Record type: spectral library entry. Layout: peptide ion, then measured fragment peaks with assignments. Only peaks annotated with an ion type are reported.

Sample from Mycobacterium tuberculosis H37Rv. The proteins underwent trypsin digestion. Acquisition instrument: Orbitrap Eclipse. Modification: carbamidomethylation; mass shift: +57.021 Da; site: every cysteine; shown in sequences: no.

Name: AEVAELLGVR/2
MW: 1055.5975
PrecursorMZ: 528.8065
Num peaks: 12
158.092 11 y1-17
173.092 44 a2
175.119 48 y1
201.087 68 b2
300.156 20 b3
314.170 9 AEL internal
331.209 21 y3
444.294 19 y4
557.380 38 y5
686.421 56 y6
757.459 100 y7
856.526 56 y8
Estimated probability: 99%

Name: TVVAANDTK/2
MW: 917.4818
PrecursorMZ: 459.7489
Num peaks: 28
129.102 5 y1-18
143.118 3 VA-28 internal
147.113 2 y1
171.113 4 VA internal
171.149 2 VV-28 internal
173.129 100 a2
199.144 1 VV internal
201.124 26 b2
230.077 2 ND internal
230.149 2 y2-18
248.161 12 y2
300.192 2 b3
301.115 5 AND internal
331.126 3 NDT internal
345.177 2 y3-18
363.189 4 y3
372.152 4 AAND internal
402.163 2 ANDT internal
477.232 7 y4
530.259 1 y5-18
531.243 1 y5-17
548.268 19 y5
601.299 2 y6-18
602.280 2 y6-17
619.306 31 y6
700.367 3 y7-18
701.351 3 y7-17
718.374 58 y7
Estimated probability: 99%

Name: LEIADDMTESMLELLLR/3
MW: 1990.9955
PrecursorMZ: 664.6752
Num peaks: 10
175.119 62 y1
215.140 45 a2
243.135 62 b2
288.203 67 y2
401.289 33 y3
514.372 63 y4
643.416 83 y5
756.499 100 y6
974.572 53 y8
1103.619 28 y9
Estimated probability: 99%

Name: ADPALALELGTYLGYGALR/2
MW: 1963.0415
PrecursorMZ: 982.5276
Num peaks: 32
136.075 9 immonium Y
141.102 12 PA-28 internal
169.097 26 PA internal
175.119 14 y1
185.128 7 AL internal
282.182 30 PAL internal
284.124 17 b3
327.169 6 a4
353.219 34 PALA internal
355.161 22 b4
416.262 11 y4
466.303 12 PALAL internal
468.246 38 b5
539.284 42 b6
579.331 6 y5
595.344 14 PALALE internal
636.345 23 y6
652.369 21 b7
749.431 18 y7
781.411 33 b8
912.492 19 y8
1013.538 24 y9
1052.559 6 b11
1053.540 6 y10-17
1070.563 100 y10
1183.645 49 y11
1294.677 8 y12-18
1295.666 9 y12-17
1312.687 46 y12
1425.774 31 y13
1496.803 20 y14
1497.814 26 y14 13C
Estimated probability: 98%